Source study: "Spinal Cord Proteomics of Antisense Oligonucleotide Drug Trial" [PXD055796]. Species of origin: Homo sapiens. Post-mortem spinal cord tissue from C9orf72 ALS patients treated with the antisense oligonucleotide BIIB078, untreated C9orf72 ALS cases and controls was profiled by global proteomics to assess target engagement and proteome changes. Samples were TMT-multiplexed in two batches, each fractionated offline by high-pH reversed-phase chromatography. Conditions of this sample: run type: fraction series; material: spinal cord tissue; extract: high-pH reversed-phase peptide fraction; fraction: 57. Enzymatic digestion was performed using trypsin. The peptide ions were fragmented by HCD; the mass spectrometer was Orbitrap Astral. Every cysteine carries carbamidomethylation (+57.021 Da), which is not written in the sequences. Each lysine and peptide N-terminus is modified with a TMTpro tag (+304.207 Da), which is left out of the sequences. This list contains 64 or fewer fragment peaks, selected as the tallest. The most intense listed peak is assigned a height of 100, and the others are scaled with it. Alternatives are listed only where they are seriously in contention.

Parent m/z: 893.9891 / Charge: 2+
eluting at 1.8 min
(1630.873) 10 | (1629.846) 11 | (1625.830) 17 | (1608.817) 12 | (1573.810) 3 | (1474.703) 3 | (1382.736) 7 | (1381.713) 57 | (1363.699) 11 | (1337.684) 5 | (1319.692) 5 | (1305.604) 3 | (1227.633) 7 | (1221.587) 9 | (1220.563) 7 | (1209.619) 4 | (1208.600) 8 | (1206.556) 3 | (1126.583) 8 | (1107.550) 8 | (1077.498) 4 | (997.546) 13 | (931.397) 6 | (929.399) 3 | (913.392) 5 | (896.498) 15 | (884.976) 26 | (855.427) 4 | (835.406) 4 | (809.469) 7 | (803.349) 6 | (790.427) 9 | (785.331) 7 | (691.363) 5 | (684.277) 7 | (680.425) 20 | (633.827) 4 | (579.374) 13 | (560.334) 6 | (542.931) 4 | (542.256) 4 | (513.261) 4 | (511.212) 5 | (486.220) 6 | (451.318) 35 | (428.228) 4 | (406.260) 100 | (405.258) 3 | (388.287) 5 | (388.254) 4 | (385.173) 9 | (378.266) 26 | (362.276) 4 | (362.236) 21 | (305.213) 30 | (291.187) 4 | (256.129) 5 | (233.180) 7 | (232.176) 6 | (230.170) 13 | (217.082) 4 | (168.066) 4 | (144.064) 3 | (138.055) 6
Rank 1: TPGTETSETQK
Certainty: almost certain, 99%
Precursor error: +1.7 ppm
Matched intensity: 64%
Bonds covered: 9 of 10
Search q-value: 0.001
Peak assignments: 217.08 (SE internal) | 256.13 (PGT internal) | 305.21 (intact tag) | 378.27 (a1) | 385.17 (PGTE internal) | 406.26 (b1) | 451.32 (y1) | 486.22 (PGTET internal) | 560.33 (b3) | 579.37 (y2) | 633.83 (y9-H2O²⁺) | 680.43 (y3) | 691.36 (y10²⁺) | 790.43 (b5) | 809.47 (y4) | 884.98 (parent-H2O²⁺) | 896.50 (y5) | 997.55 (y6) | 1107.55 (b8) | 1126.58 (y7) | 1208.60 (b9) | 1209.62 (y8-H2O) | 1227.63 (y8) | 1363.70 (y10-H2O) | 1381.71 (y10)